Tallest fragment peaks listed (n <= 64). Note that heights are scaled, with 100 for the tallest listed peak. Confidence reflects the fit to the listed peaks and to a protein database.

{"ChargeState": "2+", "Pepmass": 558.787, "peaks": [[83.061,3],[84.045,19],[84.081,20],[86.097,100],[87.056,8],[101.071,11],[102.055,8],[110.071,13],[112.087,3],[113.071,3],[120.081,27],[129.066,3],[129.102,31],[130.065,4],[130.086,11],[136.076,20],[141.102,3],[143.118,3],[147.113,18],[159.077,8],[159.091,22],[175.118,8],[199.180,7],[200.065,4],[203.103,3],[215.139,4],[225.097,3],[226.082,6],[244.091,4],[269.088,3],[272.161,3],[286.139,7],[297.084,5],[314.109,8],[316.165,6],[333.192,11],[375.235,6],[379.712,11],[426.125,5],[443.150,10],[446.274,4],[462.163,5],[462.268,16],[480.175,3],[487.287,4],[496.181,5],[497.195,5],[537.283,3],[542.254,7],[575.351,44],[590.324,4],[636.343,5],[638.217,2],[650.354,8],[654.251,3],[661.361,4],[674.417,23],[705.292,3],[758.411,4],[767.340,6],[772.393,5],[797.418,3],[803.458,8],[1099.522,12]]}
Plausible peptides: {"(fo)-GNNEVLSSLR": "85%"}
Molecular formula: C45H77N15O18
Intensity explained: 43%
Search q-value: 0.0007
Organism: Flavobacterium johnsoniae
Order taken from the database: G1-N2, S8-L9
Ions assigned:
ion	m/z
Imm-E-H2O	84.045
Imm-L/I	86.097
Imm-N	87.056
Imm-E	102.055
Imm-R-NH3	112.087
y1	175.118
b2	200.065
b3-NH3	297.084
b3	314.109
y3	375.235
b4-NH3	426.125
b4	443.150
y4	462.268
y5	575.351
y6	674.417
y7	803.458

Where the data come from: Material from Flavobacterium johnsoniae was analysed. Experimental condition: strain: CJ1827 (streptomycin-resistant derivative of ATCC 17061); material: cell lysate; medium: Casitone Yeast Extract (CYE); extract: anti-GFP co-immunoprecipitation after DSSO cross-linking. The peptides result from digestion with trypsin. Instrument: Q Exactive Plus. The peak lists were processed by MaxQuant, which moves fragments of known charge to their 1+ m/z.